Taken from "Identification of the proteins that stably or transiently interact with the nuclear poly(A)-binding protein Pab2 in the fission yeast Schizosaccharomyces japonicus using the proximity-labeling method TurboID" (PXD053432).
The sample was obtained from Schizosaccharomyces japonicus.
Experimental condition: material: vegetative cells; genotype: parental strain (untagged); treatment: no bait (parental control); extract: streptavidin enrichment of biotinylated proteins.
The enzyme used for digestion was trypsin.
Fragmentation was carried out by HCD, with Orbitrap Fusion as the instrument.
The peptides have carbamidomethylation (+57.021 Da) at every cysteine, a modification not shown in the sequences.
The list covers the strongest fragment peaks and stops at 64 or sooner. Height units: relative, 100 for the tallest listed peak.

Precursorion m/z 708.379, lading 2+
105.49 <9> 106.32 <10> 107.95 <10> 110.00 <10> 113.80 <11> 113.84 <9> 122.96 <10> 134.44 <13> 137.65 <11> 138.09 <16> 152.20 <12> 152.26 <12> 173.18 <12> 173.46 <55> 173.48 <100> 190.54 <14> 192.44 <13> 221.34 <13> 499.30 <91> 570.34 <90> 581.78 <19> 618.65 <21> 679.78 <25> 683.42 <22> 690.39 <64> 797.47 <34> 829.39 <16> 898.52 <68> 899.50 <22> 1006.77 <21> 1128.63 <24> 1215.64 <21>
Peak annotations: y4+ 499.30, y5+ 570.34, y6+ 683.42, y7+ 797.47, b8-NH3+ 829.39, y8+ 898.52, y11+ 1215.64
Best hit: SLSTETNIAPINR
Estimated confidence: 99%
Other contenders: nothing close
Chemical formula: C59H102N18O22
Backbone bonds with an ion: 6 of 12
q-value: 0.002
Species: Schizosaccharomyces japonicus
Precursor neutral mass: 1414.743 Da
Termini: one end was not made by the enzyme
Residues whose order the peaks leave open: S1-L2, S3-E5, P10-R13